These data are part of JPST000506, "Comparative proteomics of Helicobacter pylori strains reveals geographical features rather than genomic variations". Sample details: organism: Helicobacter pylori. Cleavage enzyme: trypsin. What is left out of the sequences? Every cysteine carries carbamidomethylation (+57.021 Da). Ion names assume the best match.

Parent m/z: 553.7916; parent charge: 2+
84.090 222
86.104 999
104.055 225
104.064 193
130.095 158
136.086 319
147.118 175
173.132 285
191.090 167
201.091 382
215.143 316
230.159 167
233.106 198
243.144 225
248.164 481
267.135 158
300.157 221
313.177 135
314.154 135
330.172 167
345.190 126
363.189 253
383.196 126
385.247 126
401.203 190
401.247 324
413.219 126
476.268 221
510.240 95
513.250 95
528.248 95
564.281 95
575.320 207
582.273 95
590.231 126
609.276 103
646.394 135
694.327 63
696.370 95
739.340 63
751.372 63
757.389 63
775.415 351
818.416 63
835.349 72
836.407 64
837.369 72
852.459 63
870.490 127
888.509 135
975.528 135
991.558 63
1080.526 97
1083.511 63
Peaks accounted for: y(1) = 147.118 | y(2) = 248.164 | y(3) = 363.189 | y(4) = 476.268 | y(5) = 575.320 | y(6) = 646.394 | y(7) = 775.415 | y(8) = 888.509 | y(9) = 975.528 | y(2)-H2O = 230.159 | y(3)-H2O = 345.190 | y(7)-H2O = 757.389 | y(8)-H2O = 870.490 | b(3)-H2O = 314.154 | a(2) = 191.090 | internal EAV = 300.157 | internal SIE = 330.172 | internal SIEA = 401.203 | immonium M = 104.055
Proposed sequence: MSIEAVIDTK
Estimated probability: 0.99
Chemical formula: C47H83N11O17S; Calculated mass: 1105.5689 Da; Precursor mass error: -0.2 ppm; Explained intensity: 39%; Bond coverage: 9 of 9; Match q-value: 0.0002; Order taken from the database: none